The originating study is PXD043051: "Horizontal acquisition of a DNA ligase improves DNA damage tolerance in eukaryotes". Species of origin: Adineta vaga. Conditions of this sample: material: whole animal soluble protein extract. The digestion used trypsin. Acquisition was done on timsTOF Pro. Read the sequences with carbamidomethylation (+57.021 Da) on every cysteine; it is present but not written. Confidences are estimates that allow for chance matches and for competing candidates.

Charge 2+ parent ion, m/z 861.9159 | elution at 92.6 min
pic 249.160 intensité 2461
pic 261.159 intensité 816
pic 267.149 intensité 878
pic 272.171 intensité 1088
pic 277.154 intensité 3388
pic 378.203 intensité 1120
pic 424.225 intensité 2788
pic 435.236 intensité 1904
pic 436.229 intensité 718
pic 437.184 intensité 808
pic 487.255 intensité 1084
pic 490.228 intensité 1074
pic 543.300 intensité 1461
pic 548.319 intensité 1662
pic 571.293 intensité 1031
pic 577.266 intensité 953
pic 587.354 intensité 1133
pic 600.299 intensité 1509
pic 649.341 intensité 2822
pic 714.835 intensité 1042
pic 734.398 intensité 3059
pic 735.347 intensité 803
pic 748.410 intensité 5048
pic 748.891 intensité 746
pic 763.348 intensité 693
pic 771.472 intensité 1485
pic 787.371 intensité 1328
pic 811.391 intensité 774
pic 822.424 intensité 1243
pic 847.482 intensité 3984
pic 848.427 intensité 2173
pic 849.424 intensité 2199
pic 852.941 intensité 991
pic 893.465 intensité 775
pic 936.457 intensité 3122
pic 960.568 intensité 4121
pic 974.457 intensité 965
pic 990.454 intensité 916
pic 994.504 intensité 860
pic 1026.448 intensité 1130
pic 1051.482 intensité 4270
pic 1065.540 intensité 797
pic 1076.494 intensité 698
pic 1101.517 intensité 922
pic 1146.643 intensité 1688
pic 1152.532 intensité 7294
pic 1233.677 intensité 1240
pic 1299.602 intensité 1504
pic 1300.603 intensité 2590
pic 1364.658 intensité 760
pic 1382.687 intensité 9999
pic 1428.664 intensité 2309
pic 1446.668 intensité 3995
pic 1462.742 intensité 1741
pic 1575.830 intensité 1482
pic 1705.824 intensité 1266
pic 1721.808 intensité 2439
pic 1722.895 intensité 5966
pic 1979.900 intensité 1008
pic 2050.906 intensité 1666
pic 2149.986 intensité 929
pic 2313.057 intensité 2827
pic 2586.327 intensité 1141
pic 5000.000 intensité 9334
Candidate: YLFFTDSDWLYPR
Assignment confidence: secure
Not ruled out: none
Modified residues: none
Molecular formula: C85H111N17O22
Calculated monoisotopic mass: 1721.8090 Da
Error: +4.8 ppm
Matched intensity: 34%
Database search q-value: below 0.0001
Observed mass: 1721.817 Da
Order taken from the database: Y1-L2, P12-R13
Fragment matches: 249.160: a2 | 272.171: y2 | 277.154: b2 | 424.225: b3 | 435.236: y3 | 543.300: a4 | 548.319: y4 | 571.293: b4 | 714.835: y11-H2O++ | 734.398: y5 | 787.371: b6 | 849.424: y6 | 936.457: y7 | 1051.482: y8 | 1152.532: y9 | 1299.602: y10 | 1428.664: y11-H2O | 1446.668: y11